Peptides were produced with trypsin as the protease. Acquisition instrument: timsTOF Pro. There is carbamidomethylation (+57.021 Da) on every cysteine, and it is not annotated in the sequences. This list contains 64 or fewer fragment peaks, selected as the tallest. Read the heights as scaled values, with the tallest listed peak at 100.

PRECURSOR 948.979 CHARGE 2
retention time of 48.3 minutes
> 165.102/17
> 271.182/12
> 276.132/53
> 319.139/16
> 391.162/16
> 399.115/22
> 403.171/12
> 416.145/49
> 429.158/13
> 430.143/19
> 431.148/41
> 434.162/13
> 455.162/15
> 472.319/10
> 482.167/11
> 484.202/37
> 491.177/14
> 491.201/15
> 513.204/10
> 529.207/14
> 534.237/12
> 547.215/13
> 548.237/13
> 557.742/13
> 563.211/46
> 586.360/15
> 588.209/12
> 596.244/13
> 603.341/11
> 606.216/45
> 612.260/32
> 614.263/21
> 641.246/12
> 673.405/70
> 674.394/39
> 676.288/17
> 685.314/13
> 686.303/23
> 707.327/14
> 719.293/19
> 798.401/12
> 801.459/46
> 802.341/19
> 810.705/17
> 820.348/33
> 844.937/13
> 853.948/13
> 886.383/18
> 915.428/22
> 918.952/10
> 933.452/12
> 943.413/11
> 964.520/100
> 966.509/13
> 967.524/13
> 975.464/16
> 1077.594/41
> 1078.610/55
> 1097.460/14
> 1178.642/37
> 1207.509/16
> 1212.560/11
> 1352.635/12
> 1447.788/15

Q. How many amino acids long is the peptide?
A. The peptide has 16 residues.

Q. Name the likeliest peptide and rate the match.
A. [+43.0058]-FQDGDLTLYQSNAILR
Posterior probability: 85%
Lower-ranked matches: another sequence or form (15%)

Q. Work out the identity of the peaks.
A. y2-NH3+ = 271.182 | b2+ = 319.139 | b3+ = 434.162 | y4+ = 472.319 | y5+ = 586.360 | b5-H2O+ = 588.209 | b5+ = 606.216 | y6+ = 673.405 | b6+ = 719.293 | y7+ = 801.459 | b7-H2O+ = 802.341 | b7+ = 820.348 | y15-H2O++ = 844.937 | y15++ = 853.948 | b8-H2O+ = 915.428 | y8+ = 964.520 | y9+ = 1077.594 | y10+ = 1178.642 | b10-NH3+ = 1207.509